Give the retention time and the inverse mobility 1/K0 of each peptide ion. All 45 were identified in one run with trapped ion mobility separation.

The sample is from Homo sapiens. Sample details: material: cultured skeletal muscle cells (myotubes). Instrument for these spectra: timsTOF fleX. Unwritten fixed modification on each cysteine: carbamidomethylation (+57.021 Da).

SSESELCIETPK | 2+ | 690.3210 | 20.4 min | 0.867
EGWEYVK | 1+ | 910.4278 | 17.8 min | 1.256
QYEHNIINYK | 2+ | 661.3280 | 13.7 min | 0.885
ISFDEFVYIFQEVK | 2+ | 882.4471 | 59.8 min | 0.991
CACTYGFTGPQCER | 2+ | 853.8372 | 18.2 min | 0.950
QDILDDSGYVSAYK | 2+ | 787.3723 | 29.3 min | 0.956
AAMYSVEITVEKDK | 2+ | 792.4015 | 22.9 min | 0.995
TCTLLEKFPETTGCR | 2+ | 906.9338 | 25.0 min | 1.034
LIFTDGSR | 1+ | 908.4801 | 19.8 min | 1.260
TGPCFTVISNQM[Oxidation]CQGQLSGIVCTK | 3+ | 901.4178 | 35.8 min | 0.906
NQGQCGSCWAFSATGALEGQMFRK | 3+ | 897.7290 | 38.8 min | 1.025
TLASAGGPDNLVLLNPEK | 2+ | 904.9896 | 35.2 min | 1.020
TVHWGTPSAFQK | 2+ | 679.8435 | 19.3 min | 0.874
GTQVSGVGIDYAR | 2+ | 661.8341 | 20.1 min | 0.875
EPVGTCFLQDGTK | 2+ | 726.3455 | 24.4 min | 0.907
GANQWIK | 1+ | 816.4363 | 13.3 min | 1.195
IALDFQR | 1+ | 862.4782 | 23.5 min | 1.229
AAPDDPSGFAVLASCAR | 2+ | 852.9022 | 32.3 min | 0.984
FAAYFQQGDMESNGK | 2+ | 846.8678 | 24.0 min | 0.962
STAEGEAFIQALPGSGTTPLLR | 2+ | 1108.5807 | 44.9 min | 1.089
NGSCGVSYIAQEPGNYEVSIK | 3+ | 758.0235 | 30.2 min | 0.887
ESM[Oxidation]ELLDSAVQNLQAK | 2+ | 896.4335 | 32.6 min | 1.007
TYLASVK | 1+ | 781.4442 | 12.6 min | 1.160
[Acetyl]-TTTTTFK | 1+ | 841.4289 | 15.1 min | 1.215
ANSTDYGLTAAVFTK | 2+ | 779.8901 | 31.7 min | 0.944
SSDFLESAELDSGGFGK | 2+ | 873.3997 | 35.5 min | 0.974
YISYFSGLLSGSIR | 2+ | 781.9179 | 46.8 min | 0.940
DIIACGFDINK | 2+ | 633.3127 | 32.6 min | 0.862
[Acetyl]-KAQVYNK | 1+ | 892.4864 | 12.2 min | 1.251
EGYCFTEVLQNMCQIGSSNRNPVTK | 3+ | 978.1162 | 42.7 min | 1.034
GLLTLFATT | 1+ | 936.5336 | 54.2 min | 1.271
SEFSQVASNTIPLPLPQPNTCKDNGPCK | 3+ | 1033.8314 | 38.0 min | 0.939
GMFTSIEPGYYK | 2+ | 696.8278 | 30.6 min | 0.885
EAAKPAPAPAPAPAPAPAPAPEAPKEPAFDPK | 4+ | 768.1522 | 23.7 min | 0.949
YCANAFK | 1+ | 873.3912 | 10.4 min | 1.235
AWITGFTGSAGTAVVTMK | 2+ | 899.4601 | 40.1 min | 1.021
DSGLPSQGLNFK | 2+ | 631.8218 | 26.9 min | 0.860
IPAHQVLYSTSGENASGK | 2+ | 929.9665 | 14.0 min | 1.030
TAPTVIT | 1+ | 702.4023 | 17.8 min | 1.090
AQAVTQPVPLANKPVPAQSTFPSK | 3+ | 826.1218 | 25.8 min | 0.982
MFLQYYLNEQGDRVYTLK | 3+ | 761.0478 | 39.1 min | 0.887
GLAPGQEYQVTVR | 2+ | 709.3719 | 21.7 min | 0.885
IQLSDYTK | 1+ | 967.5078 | 18.7 min | 1.269
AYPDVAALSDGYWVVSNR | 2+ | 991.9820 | 43.9 min | 1.070
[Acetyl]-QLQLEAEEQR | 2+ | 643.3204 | 28.4 min | 0.867